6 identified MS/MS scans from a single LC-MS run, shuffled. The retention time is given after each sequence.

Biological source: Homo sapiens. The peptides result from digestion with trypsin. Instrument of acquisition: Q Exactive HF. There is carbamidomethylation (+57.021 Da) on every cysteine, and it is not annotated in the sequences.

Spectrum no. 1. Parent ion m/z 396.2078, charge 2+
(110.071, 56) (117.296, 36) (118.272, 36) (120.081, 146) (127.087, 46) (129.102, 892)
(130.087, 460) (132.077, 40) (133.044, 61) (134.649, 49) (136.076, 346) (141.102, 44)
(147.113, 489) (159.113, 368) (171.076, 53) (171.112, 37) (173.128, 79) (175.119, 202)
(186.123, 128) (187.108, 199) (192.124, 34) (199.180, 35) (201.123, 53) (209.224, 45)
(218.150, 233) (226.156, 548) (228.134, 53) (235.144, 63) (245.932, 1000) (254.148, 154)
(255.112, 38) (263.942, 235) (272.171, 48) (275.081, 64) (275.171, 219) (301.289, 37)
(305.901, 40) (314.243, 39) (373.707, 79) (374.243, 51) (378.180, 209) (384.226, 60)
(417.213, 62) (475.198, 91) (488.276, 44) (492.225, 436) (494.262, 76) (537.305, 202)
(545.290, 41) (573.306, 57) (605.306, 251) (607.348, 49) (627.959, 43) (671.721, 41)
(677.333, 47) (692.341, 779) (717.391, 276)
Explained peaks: 147.113 (y1); 218.150 (y2); 378.180 (y3); 492.225 (y4); 605.306 (y5); 692.341 (y6); 187.108 (b2); 129.102 (y1-H2O); 130.087 (y1-NH3); 201.123 (y2-NH3); 475.198 (y4-NH3); 159.113 (a2); 133.044 (imm(C(cam)))
Candidate sequences:
* VSINCAK: 99%
RT: 24.0 min

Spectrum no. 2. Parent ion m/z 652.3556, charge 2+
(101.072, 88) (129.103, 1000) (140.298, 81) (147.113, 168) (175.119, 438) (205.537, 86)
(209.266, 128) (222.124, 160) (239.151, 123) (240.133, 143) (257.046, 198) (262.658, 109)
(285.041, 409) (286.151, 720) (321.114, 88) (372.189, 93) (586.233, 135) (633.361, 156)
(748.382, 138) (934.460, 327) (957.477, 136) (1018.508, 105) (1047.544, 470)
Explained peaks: 147.113 (y1); 633.361 (y6); 748.382 (y7); 934.460 (y8); 1047.544 (y9); 957.477 (b8); 129.103 (y1-H2O); 239.151 (b2-H2O); 240.133 (b2-NH3)
Candidate sequences:
* KQLWDTANTVK: 99%
RT: 34.6 min

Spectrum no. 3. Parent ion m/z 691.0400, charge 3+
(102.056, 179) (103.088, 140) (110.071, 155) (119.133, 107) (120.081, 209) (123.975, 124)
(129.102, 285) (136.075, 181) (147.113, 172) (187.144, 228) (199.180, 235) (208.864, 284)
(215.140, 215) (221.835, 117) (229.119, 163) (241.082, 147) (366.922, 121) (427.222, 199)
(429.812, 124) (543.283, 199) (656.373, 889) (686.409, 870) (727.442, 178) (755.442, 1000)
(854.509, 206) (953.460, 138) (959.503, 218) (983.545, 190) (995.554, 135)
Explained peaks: 147.113 (y1); 187.144 (y3²⁺); 686.409 (y6); 959.503 (y9); 543.283 (b5); 656.373 (b6); 755.442 (b7); 854.509 (b8); 983.545 (b9); 129.102 (y1-H2O); 727.442 (a7); 229.119 (int(VE)); 102.056 (imm(E))
Candidate sequences:
* GRSELIVVEEGSEPSELIK: 90%
RT: 50.4 min

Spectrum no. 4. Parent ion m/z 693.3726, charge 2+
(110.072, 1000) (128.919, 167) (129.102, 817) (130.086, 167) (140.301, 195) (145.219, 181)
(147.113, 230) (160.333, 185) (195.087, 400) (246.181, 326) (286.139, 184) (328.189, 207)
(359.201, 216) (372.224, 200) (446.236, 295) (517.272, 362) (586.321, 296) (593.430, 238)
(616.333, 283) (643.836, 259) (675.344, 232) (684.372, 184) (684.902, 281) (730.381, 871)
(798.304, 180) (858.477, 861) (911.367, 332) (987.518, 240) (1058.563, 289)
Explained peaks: 359.201 (y3); 446.236 (y4); 517.272 (y5); 616.333 (y6); 730.381 (y7); 858.477 (y8); 987.518 (y9); 1058.563 (y10); 586.321 (y11²⁺); 643.836 (y12²⁺); 328.189 (b3); 684.372 (parent-H2O²⁺)
Candidate sequences:
* VDLAEKNVASPSR: 99%
RT: 28.8 min

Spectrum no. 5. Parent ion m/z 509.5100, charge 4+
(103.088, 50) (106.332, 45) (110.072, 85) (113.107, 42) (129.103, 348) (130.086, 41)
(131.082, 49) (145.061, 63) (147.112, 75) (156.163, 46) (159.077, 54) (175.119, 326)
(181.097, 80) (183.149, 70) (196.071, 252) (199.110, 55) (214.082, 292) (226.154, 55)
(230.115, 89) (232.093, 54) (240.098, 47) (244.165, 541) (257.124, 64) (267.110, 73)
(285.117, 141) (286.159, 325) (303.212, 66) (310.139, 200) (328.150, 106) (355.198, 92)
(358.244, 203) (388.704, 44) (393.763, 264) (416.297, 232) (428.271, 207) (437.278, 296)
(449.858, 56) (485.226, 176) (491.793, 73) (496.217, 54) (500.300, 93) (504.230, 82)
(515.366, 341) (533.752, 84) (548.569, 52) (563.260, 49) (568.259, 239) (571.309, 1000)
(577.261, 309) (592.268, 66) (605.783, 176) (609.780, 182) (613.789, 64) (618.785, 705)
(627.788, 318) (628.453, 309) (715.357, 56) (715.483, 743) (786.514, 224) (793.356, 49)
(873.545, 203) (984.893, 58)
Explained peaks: 147.112 (y1); 244.165 (y2); 571.309 (y5); 286.159 (y5²⁺); 230.115 (b2); 496.217 (b4); 485.226 (b8²⁺); 533.752 (b9²⁺); 577.261 (b10²⁺); 627.788 (b11²⁺); 129.103 (y1-H2O); 130.086 (y1-NH3); 226.154 (y2-H2O); 355.198 (y3-H2O); 240.098 (b4-NH3²⁺); 568.259 (b10-H2O²⁺); 618.785 (b11-H2O²⁺); 310.139 (int(PTE-H2O)); 328.150 (int(PTE)); 110.072 (imm(H))
Candidate sequences:
* TQHETTRDPSTPLPTEPK: 99%
RT: 27.7 min

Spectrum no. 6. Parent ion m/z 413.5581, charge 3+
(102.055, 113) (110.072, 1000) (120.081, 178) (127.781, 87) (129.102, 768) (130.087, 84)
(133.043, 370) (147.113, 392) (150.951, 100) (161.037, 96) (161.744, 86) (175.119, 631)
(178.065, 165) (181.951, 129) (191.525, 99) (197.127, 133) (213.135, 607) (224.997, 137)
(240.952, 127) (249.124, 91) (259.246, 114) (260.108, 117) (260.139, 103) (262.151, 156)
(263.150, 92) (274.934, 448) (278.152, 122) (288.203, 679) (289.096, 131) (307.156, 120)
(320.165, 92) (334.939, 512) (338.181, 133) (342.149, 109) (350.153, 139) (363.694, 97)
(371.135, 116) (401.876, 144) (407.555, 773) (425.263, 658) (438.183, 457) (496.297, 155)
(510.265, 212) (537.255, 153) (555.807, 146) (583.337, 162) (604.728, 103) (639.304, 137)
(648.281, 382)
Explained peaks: 175.119 (y1); 288.203 (y2); 425.263 (y3); 213.135 (y3²⁺); 496.297 (y4); 583.337 (y5); 555.807 (y9²⁺); 510.265 (b4-NH3); 639.304 (b5-NH3); 407.555 (parent-H2O³⁺); 102.055 (imm(E)); 110.072 (imm(H))
Candidate sequences:
* QLREESAHLR: 99%
RT: 22.9 min